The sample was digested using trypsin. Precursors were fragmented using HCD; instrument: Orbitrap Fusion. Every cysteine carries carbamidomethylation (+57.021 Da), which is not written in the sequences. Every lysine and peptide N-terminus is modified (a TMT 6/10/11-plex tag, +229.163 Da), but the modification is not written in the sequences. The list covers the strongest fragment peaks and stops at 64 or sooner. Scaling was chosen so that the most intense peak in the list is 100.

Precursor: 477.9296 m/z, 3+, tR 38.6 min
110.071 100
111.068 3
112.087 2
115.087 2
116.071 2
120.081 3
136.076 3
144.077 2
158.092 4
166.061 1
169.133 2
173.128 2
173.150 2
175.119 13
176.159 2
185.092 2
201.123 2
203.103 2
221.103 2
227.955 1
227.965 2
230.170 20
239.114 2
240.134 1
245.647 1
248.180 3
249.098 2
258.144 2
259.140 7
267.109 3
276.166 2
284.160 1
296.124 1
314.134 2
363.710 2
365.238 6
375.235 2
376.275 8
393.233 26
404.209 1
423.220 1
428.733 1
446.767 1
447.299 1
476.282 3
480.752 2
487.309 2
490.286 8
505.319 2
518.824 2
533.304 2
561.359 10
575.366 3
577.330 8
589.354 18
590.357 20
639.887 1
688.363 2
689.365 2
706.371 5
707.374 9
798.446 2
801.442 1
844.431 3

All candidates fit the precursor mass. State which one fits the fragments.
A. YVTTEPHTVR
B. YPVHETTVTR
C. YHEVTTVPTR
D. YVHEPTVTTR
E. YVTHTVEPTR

It's B: YPVHETTVTR. Matched fragment ions of the b and y series: 3 for A, 10 for B, 4 for C, 5 for D and 3 for E.

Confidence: very strong
Peaks accounted for: Imm-H (110.071) | b1 (393.233) | intact tag (230.170) | b3 (589.354) | y1 (175.119) | a3 (561.359) | y5 (577.330) | b2 (490.286) | y2-NH3 (259.140) | a1 (365.238) | y6 (706.371) | y1-NH3 (158.092) | internal HE (267.109) | Imm-Y (136.076) | y4 (476.282) | internal TV (201.123) | internal TV-CO (173.128) | internal HE-CO (239.114) | internal TT-H2O (185.092) | y6-H2O (688.363) | y2 (276.166) | y3 (375.235) | Imm-R-NH3 (112.087) | internal HE-H2O (249.098) | b4++ (363.710) | internal TT (203.103)